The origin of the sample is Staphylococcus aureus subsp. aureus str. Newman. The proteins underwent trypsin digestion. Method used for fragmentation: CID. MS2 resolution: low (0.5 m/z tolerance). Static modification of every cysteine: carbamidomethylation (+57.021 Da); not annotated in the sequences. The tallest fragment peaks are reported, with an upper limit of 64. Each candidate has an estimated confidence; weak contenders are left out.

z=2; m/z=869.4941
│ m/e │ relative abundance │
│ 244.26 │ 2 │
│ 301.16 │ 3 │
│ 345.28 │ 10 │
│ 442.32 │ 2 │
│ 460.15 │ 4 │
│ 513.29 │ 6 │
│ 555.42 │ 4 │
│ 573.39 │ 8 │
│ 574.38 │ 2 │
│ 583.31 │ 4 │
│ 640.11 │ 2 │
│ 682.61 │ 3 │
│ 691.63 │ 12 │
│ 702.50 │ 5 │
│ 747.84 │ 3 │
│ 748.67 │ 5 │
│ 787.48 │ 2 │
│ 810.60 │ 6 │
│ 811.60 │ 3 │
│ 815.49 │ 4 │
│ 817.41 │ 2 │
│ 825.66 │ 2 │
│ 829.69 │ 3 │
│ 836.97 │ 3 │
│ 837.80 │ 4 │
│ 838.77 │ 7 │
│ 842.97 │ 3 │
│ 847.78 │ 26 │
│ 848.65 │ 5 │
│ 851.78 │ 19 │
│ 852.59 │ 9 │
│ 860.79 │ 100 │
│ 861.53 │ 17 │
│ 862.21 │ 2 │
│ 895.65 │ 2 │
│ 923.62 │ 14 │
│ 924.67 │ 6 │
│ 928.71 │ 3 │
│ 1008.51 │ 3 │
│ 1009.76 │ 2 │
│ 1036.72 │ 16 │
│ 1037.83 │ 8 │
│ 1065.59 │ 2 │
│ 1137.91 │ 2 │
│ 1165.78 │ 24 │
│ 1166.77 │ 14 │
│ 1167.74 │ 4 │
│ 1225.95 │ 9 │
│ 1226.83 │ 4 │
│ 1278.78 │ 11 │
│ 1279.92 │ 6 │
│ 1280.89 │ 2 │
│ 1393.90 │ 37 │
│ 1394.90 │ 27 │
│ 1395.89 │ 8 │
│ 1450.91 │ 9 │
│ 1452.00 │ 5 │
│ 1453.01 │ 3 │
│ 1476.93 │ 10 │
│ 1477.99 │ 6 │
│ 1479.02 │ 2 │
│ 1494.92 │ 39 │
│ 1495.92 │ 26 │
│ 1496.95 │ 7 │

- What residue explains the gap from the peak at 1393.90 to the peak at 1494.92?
  The match is threonine (T): gap 101.02, residue mass 101.05.

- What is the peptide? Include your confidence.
  #1 VQERPTVIIELDTPK (secure)

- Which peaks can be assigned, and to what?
  m/z 244.26: y2
m/z 345.28: y3
m/z 573.39: y5
m/z 702.50: y6
m/z 815.49: y7
m/z 928.71: y8
m/z 1225.95: y11
m/z 691.63: y12^2+
m/z 513.29: b4
m/z 810.60: b7
m/z 923.62: b8
m/z 1036.72: b9
m/z 1165.78: b10
m/z 1278.78: b11
m/z 1393.90: b12
m/z 1494.92: b13
m/z 442.32: y4-H2O
m/z 555.42: y5-H2O
m/z 1009.76: y9-H2O
m/z 1476.93: b13-H2O
m/z 895.65: a8
m/z 860.79: precursor-H2O^2+
m/z 574.38: y5 M+1
m/z 811.60: b7 M+1
m/z 924.67: b8 M+1
m/z 1037.83: b9 M+1
m/z 1166.77: b10 M+1
m/z 1226.83: y11 M+1
m/z 1279.92: b11 M+1
m/z 1394.90: b12 M+1
m/z 1495.92: b13 M+1

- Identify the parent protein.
  5-methyltetrahydrofolate-homocysteine methyltransferase (metH, A0A0H3KAS5), residues 317 to 331.

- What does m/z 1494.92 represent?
  The annotation at m/z 1494.92 is b13, which stands for the first 13 residues (VQERPTVIIELDT), charge 1+.